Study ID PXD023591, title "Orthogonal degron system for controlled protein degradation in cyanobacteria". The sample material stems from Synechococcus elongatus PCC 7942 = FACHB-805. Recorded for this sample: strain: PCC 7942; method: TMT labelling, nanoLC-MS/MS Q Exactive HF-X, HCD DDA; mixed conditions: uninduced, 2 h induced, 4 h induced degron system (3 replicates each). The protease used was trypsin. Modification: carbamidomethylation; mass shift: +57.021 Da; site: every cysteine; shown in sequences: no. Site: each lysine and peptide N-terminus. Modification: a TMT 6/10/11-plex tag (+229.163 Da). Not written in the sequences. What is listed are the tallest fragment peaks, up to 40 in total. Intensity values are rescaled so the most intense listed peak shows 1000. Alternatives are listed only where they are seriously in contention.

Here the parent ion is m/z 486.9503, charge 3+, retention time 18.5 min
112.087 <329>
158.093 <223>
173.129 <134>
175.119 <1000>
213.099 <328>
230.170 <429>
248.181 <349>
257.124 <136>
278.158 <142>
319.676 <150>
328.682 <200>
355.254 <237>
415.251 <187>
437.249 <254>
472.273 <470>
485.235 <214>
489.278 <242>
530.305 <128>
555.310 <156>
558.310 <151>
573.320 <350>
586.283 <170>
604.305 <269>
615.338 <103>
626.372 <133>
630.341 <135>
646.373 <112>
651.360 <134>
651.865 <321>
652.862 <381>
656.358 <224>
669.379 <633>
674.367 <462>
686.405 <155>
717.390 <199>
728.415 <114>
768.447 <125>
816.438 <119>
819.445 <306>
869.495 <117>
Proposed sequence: GQGTTVGNALRR
Confidence in the match: secure, 99%
Also possible: -
Precursor mass error: +1.7 ppm
Bond coverage: 6 of 11
Order not shown by the fragments: G1-Q2, G7-R11
Peak assignments: 112.087 is immonium R-NH3; 158.093 is y1-NH3; 175.119 is y1; 230.170 is tag ion; 415.251 is b2; 472.273 is b3; 555.310 is b4-H2O; 573.320 is b4; 646.373 is a5; 656.358 is b5-H2O; 669.379 is y6-NH3; 674.367 is b5; 686.405 is y6; 768.447 is y7-NH3; 869.495 is y8-NH3